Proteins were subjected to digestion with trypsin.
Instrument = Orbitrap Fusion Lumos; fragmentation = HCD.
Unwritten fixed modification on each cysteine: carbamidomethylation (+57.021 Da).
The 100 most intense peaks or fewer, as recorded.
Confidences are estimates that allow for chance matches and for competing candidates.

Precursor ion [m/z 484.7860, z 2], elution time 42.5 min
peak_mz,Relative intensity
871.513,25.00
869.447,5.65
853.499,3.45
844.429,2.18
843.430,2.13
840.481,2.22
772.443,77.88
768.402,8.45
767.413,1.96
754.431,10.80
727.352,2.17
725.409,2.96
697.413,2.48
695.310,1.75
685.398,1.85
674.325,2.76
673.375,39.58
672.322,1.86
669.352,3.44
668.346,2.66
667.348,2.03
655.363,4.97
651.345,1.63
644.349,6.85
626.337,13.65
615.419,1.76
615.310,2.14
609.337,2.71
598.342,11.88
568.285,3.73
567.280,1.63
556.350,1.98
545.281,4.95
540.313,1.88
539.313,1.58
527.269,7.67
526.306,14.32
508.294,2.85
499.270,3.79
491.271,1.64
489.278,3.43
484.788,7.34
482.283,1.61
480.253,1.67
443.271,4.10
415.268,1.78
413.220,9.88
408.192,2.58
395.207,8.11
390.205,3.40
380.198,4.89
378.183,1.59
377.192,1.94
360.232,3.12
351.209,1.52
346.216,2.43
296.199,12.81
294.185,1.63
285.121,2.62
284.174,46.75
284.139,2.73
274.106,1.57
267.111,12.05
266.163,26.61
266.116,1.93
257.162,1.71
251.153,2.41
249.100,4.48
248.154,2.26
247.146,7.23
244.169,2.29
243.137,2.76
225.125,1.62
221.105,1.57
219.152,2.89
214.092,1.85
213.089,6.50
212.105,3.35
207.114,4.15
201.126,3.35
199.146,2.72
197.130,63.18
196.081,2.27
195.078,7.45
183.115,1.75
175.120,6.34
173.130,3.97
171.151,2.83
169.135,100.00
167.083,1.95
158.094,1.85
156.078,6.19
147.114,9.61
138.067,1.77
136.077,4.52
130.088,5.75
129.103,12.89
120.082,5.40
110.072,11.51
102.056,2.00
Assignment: PVVFLEHK (prob. 0.99)
Formula: C47H73N11O11; Order taken from the database: none
Interpreted peaks:
m/z 147.114: y(1) +K
m/z 284.174: y(2) +H
m/z 413.220: y(3) +E
m/z 526.306: y(4) +L
m/z 673.375: y(5) +F
m/z 772.443: y(6) +V
m/z 871.513: y(7) +V
m/z 197.130: b(2) +PV
m/z 296.199: b(3) +V
m/z 443.271: b(4) +F
m/z 556.350: b(5) +L
m/z 685.398: b(6) +E
m/z 129.103: y(1)-18
m/z 130.088: y(1)-17
m/z 266.163: y(2)-18
m/z 395.207: y(3)-18
m/z 508.294: y(4)-18
m/z 655.363: y(5)-18
m/z 754.431: y(6)-18
m/z 853.499: y(7)-18
m/z 169.135: a(2)
m/z 484.788: precursor^2
m/z 171.151: int. VV-28
m/z 199.146: int. VV
m/z 219.152: int. VF-28
m/z 225.125: int. LE-18
m/z 243.137: int. LE
m/z 247.146: int. VF
m/z 249.100: int. EH-18
m/z 267.111: int. EH
m/z 346.216: int. VVF
m/z 360.232: int. VFL
m/z 380.198: int. LEH
m/z 390.205: int. FLE
m/z 489.278: int. VFLE
m/z 527.269: int. FLEH
m/z 102.056: Imm-E
m/z 110.072: Imm-H
m/z 120.082: Imm-F